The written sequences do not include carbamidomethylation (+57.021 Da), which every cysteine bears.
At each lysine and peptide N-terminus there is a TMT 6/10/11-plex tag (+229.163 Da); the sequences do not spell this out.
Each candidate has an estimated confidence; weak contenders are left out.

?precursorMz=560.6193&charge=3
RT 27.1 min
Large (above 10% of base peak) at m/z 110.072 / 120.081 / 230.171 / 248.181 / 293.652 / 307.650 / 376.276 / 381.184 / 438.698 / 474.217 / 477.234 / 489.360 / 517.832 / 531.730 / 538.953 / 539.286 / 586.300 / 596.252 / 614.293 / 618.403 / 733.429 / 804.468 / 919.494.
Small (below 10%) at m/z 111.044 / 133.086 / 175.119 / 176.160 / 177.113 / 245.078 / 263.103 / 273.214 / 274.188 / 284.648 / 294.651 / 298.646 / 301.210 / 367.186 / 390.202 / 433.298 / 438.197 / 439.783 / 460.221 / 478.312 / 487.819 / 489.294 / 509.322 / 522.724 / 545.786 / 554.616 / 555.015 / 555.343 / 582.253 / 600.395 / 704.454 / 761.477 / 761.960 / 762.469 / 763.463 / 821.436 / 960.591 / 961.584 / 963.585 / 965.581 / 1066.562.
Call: CSHFDADEIK (very high, 99%)
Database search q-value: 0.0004 | Organism: Mus musculus | Neutral mass: 1678.836 Da | Order taken from the database: none
Fragment ions:
- imm. H, 110.072
- imm. F, 120.081
- tag ion, 230.171
- internal DE, 245.078
- internal FD, 263.103
- b3-H2O++, 298.646
- b3++, 307.650
- y1, 376.276
- b4++, 381.184
- b1, 390.202
- b5++, 438.698
- b6++, 474.217
- b2, 477.234
- y2, 489.360
- b7-H2O++, 522.724
- b7++, 531.730
- prec-H2O+++, 554.616
- a3, 586.300
- b8++, 596.252
- y3-H2O, 600.395
- b3, 614.293
- y3, 618.403
- y4, 733.429
- y5, 804.468
- y6, 919.494
- y7, 1066.562

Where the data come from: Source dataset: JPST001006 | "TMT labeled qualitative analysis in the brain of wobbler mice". Organism(s): Mus musculus. The study compares brain proteomes of wobbler mice, a model of amyotrophic lateral sclerosis (ALS), with wild-type littermates. Samples were TMT-labelled, pooled and fractionated at high pH; each run is one fraction of the pooled mixture. Sample conditions: material: brain; tmt mix: wobbler and wild type; fraction: 5. The digesting enzyme was trypsin. Tandem mass spectra were obtained on Q Exactive.